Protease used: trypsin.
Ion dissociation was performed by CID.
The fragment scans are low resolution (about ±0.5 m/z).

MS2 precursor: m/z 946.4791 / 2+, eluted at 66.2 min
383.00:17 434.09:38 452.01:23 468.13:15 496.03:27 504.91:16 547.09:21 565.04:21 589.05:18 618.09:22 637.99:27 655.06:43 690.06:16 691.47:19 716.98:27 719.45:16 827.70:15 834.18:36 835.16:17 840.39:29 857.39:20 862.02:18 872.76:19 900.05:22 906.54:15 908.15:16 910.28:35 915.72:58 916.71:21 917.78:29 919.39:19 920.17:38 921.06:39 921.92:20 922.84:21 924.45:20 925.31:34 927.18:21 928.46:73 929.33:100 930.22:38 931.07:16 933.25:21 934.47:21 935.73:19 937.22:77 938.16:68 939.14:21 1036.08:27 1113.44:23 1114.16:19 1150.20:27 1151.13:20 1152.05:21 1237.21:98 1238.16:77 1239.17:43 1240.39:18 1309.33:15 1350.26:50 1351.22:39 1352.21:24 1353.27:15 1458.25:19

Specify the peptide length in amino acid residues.
The peptide has 18 residues.

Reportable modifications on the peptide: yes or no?
No modifications to list.

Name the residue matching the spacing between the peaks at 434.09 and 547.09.
For a gap of 113.00, the match is leucine or isoleucine (L/I), with residue mass 113.08.

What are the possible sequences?
VNSQLISNVCTDALSAEK
How sure: secure

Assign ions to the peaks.
434.09 -> y_4 | 547.09 -> y_5 | 618.09 -> y_6 | 834.18 -> y_8 | 1036.08 -> y_10 | 1150.20 -> y_11 | 1237.21 -> y_12 | 1350.26 -> y_13 | 655.06 -> b_6 | 1458.25 -> b_14 | 637.99 -> b_6-NH3 | 835.16 -> y_8+i | 1151.13 -> y_11+i | 1238.16 -> y_12+i | 1351.22 -> y_13+i

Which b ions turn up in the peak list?
b6 and b14.

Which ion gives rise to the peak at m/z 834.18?
Ion: y_8. m/z: 834.18. Corresponds to the last 8 residues (TDALSAEK), charge 1+.

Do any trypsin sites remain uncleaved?
Zero.

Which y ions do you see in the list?
y4, y5, y6, y8, y10, y11, y12 and y13.